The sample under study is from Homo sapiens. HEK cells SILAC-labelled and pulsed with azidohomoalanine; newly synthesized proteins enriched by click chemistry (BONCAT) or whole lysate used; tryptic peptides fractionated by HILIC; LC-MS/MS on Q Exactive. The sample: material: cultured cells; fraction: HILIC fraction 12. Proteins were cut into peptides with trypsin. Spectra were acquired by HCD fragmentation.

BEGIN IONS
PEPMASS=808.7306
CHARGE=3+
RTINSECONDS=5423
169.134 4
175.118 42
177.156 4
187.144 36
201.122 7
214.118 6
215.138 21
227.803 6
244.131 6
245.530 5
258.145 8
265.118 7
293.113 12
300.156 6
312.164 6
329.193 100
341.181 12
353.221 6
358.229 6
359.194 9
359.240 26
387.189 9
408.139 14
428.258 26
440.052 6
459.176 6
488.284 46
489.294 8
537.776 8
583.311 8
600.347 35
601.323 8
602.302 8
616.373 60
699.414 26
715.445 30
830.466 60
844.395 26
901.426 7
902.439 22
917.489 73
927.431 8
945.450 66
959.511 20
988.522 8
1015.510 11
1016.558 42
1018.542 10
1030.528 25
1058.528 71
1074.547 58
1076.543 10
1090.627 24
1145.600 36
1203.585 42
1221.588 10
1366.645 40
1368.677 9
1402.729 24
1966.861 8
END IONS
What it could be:
#1 [Carbamyl]-LGLMRDDTIYEDEDVKEAIR	very strong
Organism: Homo sapiens; Measured neutral mass: 2423.170 Da; Residues the ladder does not order: L1-G2, L3-D7, A18-I19
Assigned peaks: 1058.53 b9; 945.45 b8; 830.47 y7; 616.37 y5; 1074.55 y9; 488.28 y4; 175.12 y1; 1203.59 y10; 1366.65 y11; 187.14 internal TI-CO; 715.45 y6; 359.24 y3; 844.40 b7; 1030.53 a9; 215.14 internal TI; 959.51 y8; 408.14 internal YED; 293.11 internal YE; 1221.59 b10; 927.43 b8-H2O; 602.30 y10 2+; 258.15 internal KE; 537.78 y9 2+; 265.12 internal YE-CO; 214.12 b2; 358.23 y6 2+